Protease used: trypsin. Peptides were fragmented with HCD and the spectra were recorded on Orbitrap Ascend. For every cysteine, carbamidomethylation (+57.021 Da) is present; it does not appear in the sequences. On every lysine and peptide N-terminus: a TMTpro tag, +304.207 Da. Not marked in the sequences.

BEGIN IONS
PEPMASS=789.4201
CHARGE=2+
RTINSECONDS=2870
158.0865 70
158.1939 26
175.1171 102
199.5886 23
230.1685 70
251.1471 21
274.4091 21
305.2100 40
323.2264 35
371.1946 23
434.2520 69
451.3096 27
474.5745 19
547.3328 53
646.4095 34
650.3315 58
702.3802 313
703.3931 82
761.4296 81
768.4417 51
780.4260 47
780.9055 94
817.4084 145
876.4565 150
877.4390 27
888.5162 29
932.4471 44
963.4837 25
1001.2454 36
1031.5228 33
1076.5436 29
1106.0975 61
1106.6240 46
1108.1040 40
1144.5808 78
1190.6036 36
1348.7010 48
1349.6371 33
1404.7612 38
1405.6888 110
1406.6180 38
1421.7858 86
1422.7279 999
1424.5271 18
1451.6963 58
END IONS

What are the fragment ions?
175.1171  y1
702.3802  y6
817.4084  y7
932.4471  y8
1144.5808  y10
434.2520  b1
547.3328  b2
646.4095  b3
761.4296  b4
876.4565  b5
963.4837  b6
1190.6036  b8
371.1946  y3-NH3
780.4260  parent-H2O++
780.9055  parent-NH3++
305.2100  intact tag

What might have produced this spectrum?
ELVDDSINNVR - 0.99

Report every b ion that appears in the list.
b1, b2, b3, b4, b5, b6 and b8.

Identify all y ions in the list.
y1, y6, y7, y8 and y10.